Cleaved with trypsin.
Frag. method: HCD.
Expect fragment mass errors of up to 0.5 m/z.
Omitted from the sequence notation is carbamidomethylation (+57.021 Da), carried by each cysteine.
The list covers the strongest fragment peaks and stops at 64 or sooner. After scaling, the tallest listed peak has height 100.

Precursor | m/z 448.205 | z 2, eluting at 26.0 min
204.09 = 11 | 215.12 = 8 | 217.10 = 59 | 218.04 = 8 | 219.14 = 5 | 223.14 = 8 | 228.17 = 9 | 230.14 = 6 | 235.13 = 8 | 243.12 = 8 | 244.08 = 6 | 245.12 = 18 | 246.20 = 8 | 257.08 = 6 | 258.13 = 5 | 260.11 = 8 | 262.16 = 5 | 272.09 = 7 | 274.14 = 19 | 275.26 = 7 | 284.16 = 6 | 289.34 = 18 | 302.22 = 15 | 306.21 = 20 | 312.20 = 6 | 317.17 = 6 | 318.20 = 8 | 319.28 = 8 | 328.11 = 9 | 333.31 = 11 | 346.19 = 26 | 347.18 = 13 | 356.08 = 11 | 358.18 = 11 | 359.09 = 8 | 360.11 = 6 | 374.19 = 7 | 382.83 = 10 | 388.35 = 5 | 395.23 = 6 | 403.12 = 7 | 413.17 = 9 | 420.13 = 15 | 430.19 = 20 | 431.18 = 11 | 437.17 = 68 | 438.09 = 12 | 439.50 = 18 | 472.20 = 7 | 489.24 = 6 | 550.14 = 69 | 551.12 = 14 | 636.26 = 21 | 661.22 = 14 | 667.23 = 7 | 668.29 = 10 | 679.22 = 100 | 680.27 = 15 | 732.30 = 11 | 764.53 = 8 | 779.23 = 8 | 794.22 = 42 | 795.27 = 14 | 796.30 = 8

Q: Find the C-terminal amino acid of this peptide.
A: Arginine, written R.

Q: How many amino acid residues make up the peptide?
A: Residues: 7.

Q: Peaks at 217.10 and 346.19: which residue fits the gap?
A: They sit 129.09 apart, and that matches glutamate (E) (residue mass 129.04).

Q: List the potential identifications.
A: TDEIMMR
Confidence: almost certain, 99%

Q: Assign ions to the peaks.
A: 217.10 b2 | 306.21 y2 | 318.20 a3 | 328.11 b3-H2O | 346.19 b3 | 420.13 y3-NH3 | 437.17 y3 | 438.09 y3 M+1 | 439.50 prec-H2O^2+ | 550.14 y4 | 551.12 y4 M+1 | 679.22 y5 | 680.27 y5 M+1 | 794.22 y6 | 795.27 y6 M+1

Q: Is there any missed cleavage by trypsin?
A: None.

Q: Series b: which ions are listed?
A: b2 and b3.

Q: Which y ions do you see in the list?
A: y2, y3, y4, y5 and y6.